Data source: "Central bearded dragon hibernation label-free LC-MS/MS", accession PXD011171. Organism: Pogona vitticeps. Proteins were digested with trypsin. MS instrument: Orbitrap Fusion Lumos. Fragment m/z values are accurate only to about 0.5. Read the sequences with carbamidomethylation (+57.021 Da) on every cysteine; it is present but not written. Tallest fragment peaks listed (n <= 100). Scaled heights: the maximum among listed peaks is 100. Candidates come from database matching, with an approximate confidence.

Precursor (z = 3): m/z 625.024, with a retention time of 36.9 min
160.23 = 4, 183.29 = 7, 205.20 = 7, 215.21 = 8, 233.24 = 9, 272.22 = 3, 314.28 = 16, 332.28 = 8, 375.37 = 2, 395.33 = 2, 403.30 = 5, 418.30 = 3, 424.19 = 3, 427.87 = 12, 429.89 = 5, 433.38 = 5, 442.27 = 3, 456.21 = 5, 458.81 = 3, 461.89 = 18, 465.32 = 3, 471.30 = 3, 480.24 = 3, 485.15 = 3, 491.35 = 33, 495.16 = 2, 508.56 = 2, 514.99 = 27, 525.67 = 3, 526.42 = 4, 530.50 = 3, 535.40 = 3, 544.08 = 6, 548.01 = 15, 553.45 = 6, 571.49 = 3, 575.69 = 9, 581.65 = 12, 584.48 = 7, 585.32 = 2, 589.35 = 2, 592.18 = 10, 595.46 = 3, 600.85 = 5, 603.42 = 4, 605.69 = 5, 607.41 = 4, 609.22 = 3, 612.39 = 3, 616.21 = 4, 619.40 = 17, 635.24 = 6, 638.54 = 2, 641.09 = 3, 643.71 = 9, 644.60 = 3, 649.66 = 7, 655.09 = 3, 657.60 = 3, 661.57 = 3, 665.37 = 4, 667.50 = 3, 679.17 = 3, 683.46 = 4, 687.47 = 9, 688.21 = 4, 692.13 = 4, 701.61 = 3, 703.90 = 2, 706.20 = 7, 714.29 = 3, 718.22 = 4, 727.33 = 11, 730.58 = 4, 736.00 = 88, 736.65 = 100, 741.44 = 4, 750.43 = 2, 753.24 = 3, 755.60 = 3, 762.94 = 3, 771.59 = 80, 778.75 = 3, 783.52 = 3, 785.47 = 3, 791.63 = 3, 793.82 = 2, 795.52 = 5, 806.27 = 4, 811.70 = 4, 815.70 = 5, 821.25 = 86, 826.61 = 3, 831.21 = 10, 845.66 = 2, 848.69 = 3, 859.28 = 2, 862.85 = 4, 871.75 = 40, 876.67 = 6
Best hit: MTVAPSHVVRKNPPLAR, 0.99
Modified residues: none
Share of listed intensity explained: 52%
Bond coverage: 9 of 16
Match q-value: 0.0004
Protein match: Microtubule-associated protein RP/EB family member 3 isoform X1 (MAPRE3, A0ABM5F8L7)
Location: 175-191
Protein's organism: Pogona vitticeps
Precursor neutral mass: 1872.050 Da
Order taken from the database: H7-V9, K11-P13, P14-R17
Peak assignments: 456.21 = y4, 795.52 = y7, 643.71 = y11(2+), 687.47 = y12(2+), 736.00 = y13(2+), 491.35 = y13(3+), 771.59 = y14(2+), 514.99 = y14(3+), 821.25 = y15(2+), 548.01 = y15(3+), 871.75 = y16(2+), 581.65 = y16(3+), 233.24 = b2, 461.89 = b9(2+), 215.21 = b2-H2O, 314.28 = b3-H2O, 619.40 = precursor-H2O(3+)